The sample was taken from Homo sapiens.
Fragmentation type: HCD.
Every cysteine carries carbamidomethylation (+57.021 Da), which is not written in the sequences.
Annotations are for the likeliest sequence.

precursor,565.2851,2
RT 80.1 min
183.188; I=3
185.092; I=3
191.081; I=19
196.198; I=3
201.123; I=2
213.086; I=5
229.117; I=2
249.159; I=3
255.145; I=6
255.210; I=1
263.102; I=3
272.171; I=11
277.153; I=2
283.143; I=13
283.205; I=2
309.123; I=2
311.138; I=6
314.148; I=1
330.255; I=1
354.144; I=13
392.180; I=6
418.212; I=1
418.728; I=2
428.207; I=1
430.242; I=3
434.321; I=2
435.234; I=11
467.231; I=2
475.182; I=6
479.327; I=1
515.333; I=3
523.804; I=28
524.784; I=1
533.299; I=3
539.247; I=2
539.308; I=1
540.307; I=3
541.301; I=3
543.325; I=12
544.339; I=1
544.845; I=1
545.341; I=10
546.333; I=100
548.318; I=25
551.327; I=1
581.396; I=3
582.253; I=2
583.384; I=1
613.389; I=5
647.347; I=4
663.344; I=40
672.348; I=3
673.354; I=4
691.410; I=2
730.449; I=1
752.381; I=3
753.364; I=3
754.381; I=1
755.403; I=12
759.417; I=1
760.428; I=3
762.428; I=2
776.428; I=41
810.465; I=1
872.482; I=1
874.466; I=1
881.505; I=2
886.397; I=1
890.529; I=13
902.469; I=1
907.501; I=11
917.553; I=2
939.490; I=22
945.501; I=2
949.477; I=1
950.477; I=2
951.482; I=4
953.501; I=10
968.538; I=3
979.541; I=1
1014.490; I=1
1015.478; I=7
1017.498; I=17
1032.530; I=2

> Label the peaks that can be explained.
272.171 -> y2; 435.234 -> y3; 548.318 -> y4; 663.344 -> y5; 776.428 -> y6; 939.490 -> y7; 191.081 -> b1; 354.144 -> b2; 467.231 -> b3; 582.253 -> b4; 255.145 -> y2-NH3; 418.212 -> y3-NH3; 392.180 -> int YLD

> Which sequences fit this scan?
(+43.01)-FYLDLYPR, confident

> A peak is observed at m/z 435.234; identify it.
The peak at m/z 435.234 comes from y3, that is, the last 3 residues (YPR), charge 1+.

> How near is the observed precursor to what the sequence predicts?
That is an error of -4.2 ppm, since the calculated m/z is 565.2875.

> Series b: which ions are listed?
b1, b2, b3 and b4.